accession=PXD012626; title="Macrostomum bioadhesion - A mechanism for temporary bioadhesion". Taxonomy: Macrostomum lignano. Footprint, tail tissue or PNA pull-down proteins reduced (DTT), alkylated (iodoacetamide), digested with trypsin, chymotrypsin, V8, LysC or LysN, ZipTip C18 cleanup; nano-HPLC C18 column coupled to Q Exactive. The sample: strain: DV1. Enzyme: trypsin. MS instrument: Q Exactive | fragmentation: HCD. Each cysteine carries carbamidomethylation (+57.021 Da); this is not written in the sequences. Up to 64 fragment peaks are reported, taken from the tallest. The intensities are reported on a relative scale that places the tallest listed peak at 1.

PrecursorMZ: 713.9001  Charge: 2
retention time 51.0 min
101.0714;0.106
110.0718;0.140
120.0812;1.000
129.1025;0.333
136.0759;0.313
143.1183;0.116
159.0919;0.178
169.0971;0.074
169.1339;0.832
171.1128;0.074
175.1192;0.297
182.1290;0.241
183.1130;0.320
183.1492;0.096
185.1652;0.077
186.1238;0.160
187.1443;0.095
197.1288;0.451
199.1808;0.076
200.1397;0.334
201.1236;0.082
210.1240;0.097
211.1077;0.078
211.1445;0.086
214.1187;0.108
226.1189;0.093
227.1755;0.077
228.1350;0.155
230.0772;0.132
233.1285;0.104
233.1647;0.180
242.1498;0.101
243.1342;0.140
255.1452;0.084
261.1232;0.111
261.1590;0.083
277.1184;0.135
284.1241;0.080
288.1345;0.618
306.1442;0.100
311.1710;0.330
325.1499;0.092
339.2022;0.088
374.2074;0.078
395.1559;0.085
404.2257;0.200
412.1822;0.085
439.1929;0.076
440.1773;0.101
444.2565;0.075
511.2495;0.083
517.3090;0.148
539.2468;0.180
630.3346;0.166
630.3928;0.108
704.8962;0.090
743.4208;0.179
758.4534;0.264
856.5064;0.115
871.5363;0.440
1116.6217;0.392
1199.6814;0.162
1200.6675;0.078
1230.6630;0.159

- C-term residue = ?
  Residue: arginine (R).

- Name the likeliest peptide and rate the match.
  QVDNVIQLITQR
Match probability: 0.90

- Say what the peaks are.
  y7 871.54, a2 200.14, y1 175.12, y6 758.45, y3 404.23, b5-NH3 539.25, y10 1199.68, b2 228.14, y4 517.31, y5 630.39, a1 101.07, b4-NH3 440.18, b2-H2O 210.12, b3-H2O 325.15, prec-H2O^2+ 704.90, b2-NH3 211.11, b4-H2O 439.19

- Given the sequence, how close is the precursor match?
  By calculation the m/z is 713.9043, which means an error of -5.8 ppm.

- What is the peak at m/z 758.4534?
  You are looking at y6 at m/z 758.4534, which corresponds to the last 6 residues (QLITQR), charge 1+.